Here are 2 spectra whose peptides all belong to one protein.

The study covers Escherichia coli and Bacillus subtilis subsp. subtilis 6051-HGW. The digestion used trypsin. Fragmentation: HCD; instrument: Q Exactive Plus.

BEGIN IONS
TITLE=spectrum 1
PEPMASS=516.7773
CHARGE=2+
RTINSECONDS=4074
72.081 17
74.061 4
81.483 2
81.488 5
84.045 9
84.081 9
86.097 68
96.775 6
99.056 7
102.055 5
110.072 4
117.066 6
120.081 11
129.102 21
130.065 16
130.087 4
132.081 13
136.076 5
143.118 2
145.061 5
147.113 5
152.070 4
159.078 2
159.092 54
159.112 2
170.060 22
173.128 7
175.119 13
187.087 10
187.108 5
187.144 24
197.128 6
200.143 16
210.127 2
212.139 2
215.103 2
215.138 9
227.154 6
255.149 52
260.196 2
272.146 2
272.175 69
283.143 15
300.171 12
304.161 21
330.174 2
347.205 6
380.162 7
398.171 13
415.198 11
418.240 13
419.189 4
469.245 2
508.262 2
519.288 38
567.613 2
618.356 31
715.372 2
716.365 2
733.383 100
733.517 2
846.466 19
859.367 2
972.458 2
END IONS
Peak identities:
175.12 → y1
347.21 → y3
418.24 → y4
519.29 → y5
618.36 → y6
733.38 → y7
846.47 → y8
300.17 → b2
415.20 → b3
330.17 → y3-NH3
715.37 → y7-H2O
272.18 → a2
508.26 → p-NH3(2+)
187.11 → internal-DV-CO
215.10 → internal-DV
72.08 → imm. V
74.06 → imm. T
86.10 → imm. L/I
159.09 → imm. W
Proposed sequence: WLDVTATAR (0.99)

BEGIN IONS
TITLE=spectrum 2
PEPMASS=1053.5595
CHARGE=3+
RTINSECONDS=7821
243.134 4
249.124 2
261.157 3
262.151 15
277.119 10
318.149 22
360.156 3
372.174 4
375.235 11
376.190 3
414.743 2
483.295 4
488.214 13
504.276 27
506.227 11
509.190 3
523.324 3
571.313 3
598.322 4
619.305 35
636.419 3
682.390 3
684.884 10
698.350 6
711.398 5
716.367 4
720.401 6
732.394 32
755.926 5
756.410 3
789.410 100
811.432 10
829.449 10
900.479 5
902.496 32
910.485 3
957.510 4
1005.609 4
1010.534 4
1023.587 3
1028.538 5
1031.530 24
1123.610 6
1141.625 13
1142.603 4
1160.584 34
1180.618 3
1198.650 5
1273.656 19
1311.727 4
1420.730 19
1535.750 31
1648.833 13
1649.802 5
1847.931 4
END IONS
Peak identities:
262.15 → y2
375.24 → y3
504.28 → y4
619.31 → y5
732.39 → y6
789.41 → y7
902.50 → y8
1031.53 → y9
1160.58 → y10
1273.66 → y11
1420.73 → y12
1535.75 → y13
1648.83 → y14
1847.93 → y17
277.12 → b2
506.23 → b5
716.37 → b7
829.45 → b8
900.48 → b9
957.51 → b10
1028.54 → b11
1141.63 → b12
1198.65 → b13
1311.73 → b14
488.21 → b5-H2O
698.35 → b7-H2O
811.43 → b8-H2O
1010.53 → b11-H2O
1123.61 → b12-H2O
1180.62 → b13-H2O
249.12 → a2
243.13 → internal-LE
372.17 → internal-LEE
376.19 → internal-IDF
523.32 → internal-PIIAGA
Proposed sequence: FEAGTPIIAGAIGLGAAIDFLEEIGLDEISR (0.99)

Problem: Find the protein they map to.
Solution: Cysteine desulfurase SufS (sufS, O32164, Bacillus subtilis).

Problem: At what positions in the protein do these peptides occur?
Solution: FEAGTPIIAGAIGLGAAIDFLEEIGLDEISR (271-301), WLDVTATAR (368-376).

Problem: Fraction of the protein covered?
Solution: 40 of its 406 residues (10%).